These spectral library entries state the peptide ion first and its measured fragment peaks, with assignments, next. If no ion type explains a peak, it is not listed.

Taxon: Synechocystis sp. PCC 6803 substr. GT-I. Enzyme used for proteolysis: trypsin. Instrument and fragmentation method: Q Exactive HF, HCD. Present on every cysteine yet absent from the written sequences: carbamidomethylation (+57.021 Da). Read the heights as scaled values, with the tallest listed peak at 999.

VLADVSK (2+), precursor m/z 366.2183
72.082	999	imm(V)
86.097	450	imm(L/I)
147.113	94	y_1
185.165	551	a_2
213.160	111	b_2
234.145	256	y_2
333.214	86	y_3
519.277	224	y_5
Assignment confidence: probable

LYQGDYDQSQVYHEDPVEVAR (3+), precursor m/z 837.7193
175.119	118	y_1
186.087	41	internal QG
216.098	35	internal QS
244.093	27	internal DQ
246.156	75	y_2
249.160	979	a_2
277.155	292	b_2
279.097	41	internal DY
292.129	170	internal YQ
301.114	85	internal QGD
345.224	113	y_3
349.150	40	internal YQG
405.213	100	b_3
464.178	47	internal YQGD
474.267	66	y_4
526.262	89	y_9(2+)
607.793	117	y_10(2+)
657.329	72	y_11(2+)
670.388	902	y_6
712.849	61	y_12-17(2+)
721.357	28	y_12(2+)
721.857	36	y_12(2+) isotope
745.670	53	y_19(3+)
764.873	292	y_13(2+)
785.416	191	y_7
819.897	71	y_14-18(2+)
820.391	216	y_14-17(2+)
828.902	225	y_14(2+)
877.911	44	y_15-17(2+)
886.416	332	y_15(2+)
896.441	32	y_8-18
914.458	258	y_8
959.440	33	y_16-17(2+)
967.948	285	y_16(2+)
1016.950	28	y_17-17(2+)
1025.460	142	y_17(2+)
1025.964	215	y_17(2+) isotope
1044.961	46	y_18-18(2+)
1045.466	113	y_18-17(2+)
1051.517	409	y_9
1053.972	999	y_18(2+)
1108.998	126	y_19-18(2+)
1109.490	669	y_19-17(2+)
1118.001	232	y_19(2+)
1199.535	64	y_20(2+)
1214.580	427	y_10
1313.652	145	y_11
1441.705	35	y_12
1442.707	36	y_12 isotope
1528.740	78	y_13
1656.798	27	y_14
Assignment confidence: confident